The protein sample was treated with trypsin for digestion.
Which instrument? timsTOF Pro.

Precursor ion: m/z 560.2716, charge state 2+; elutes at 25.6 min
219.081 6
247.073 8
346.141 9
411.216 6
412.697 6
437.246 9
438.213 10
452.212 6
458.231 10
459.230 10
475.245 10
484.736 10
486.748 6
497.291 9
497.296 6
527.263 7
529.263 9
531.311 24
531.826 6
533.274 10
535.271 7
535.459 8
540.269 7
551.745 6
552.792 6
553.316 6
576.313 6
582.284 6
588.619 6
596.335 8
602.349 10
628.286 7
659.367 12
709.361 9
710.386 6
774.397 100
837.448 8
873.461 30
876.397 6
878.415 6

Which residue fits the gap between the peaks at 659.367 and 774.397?
The spacing of 115.030 matches aspartate (D), whose residue mass is 115.027.

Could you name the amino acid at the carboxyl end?
K = lysine.

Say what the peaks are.
- a2, 219.081
- b2, 247.073
- b3, 346.141
- y5, 531.311
- y6, 602.349
- y7, 659.367
- y8, 774.397
- y9, 873.461

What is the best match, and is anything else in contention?
DMVDGAPSTVK
Estimated probability: 99%

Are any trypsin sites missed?
None present.

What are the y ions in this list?
y5, y6, y7, y8 and y9.